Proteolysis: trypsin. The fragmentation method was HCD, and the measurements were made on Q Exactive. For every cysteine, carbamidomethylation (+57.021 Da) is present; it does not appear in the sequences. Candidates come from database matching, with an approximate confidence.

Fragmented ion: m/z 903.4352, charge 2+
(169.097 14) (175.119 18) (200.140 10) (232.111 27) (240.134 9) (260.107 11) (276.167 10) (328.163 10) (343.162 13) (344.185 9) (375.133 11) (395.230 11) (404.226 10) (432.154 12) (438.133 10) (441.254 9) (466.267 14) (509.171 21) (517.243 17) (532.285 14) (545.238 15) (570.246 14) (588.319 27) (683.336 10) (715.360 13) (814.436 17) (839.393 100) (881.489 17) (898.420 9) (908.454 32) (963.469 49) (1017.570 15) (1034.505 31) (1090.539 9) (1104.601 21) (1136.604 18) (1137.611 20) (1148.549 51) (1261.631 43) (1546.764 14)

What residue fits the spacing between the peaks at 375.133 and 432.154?
Here the gap is 57.021, a match for glycine (G) with its residue mass of 57.021.

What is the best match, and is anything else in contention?
CVDGLLNAGCTLQQTR
Confidence in the match: near certain, 99%

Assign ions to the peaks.
y1: 175.119
a2: 232.111
b2: 260.107
y2: 276.167
b3: 375.133
y3: 404.226
b4: 432.154
a5: 517.243
y4: 532.285
b5: 545.238
y8: 963.469
y9: 1034.505
y10: 1148.549
y11: 1261.631
y14: 1546.764

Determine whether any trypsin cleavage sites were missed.
No site was missed.

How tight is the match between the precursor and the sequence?
Calculation gives m/z 903.4353, hence an error of -0.1 ppm.

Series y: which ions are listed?
y1, y2, y3, y4, y8, y9, y10, y11 and y14.